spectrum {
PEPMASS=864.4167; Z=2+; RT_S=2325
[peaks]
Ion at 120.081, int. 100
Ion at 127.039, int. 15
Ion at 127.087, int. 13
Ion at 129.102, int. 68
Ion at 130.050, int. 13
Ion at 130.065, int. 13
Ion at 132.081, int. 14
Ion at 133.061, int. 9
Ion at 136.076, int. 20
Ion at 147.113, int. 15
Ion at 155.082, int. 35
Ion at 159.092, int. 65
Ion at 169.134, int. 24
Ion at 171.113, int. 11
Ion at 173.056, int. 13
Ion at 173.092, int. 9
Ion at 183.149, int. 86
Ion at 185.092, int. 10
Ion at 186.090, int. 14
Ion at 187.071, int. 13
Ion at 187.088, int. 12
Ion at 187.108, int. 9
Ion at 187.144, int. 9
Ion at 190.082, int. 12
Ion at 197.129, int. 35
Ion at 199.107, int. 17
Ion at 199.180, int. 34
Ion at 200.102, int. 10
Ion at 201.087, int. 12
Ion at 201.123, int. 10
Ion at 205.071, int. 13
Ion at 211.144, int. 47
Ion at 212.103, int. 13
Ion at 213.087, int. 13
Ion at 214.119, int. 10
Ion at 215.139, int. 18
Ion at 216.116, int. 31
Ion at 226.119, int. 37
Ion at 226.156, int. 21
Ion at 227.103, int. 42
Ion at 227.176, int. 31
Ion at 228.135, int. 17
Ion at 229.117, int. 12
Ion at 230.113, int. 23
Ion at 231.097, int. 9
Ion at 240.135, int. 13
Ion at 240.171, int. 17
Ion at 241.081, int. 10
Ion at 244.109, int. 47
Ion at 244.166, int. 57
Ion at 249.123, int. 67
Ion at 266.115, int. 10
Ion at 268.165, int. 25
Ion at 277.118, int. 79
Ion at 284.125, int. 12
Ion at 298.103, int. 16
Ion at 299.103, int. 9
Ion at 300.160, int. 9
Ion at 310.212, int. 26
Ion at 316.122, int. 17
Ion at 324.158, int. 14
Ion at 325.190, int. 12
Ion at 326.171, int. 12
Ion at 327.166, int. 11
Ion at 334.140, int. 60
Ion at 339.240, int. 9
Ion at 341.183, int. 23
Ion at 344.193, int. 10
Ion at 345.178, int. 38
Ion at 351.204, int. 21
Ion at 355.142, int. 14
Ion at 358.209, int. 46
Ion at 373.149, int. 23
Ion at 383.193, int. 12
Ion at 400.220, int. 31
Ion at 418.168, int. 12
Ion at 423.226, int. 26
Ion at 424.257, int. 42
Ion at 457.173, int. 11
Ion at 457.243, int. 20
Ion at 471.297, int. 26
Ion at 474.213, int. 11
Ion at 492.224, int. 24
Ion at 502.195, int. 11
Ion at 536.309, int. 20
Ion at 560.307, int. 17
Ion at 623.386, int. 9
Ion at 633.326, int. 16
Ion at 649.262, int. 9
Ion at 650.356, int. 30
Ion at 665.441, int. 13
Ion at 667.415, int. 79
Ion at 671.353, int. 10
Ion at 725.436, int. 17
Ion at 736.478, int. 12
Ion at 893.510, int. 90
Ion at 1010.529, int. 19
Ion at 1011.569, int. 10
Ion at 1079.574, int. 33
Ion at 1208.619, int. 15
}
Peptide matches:
1. FEGWEGEPEPVLNPK (99%)
Modified residues: none
Theoretical neutral mass: 1726.8203 Da
Share of listed intensity explained: 46%
From protein: Multisynthetase complex auxiliary component p43 (AA0117_g6564, A0A177DL17)
Residues: 383-397
Observed mass: 1726.819 Da
Termini: one end was not made by the enzyme
Residues the ladder does not order: F1-E2, G6-E7, P8-E9, P10-V11
Peaks accounted for: 147.113 is y1+; 244.166 is y2+; 358.209 is y3+; 471.297 is y4+; 667.415 is y6+; 893.510 is y8+; 1079.574 is y10+; 1208.619 is y11+; 277.118 is b2+; 334.140 is b3+; 649.262 is b5+; 129.102 is y1-H2O+; 226.156 is y2-H2O+; 341.183 is y3-NH3+; 249.123 is a2+; 266.115 is internal-GEP-H2O; 284.125 is internal-GEP; 310.212 is internal-PVL; 324.158 is internal-PEP; 325.190 is internal-LNP; 326.171 is internal-EPV; 355.142 is internal-EGW-H2O; 373.149 is internal-EGW; 423.226 is internal-PEPV; 424.257 is internal-PVLN; 502.195 is internal-EGWE; 536.309 is internal-PEPVL; 650.356 is internal-PEPVLN; 120.081 is immonium F; 159.092 is immonium W

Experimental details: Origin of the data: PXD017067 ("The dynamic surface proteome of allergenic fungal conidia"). Experimental condition: organism: Alternaria alternata; material: resting conidia. The digestion used trypsin. The mass spectrometer was Q Exactive.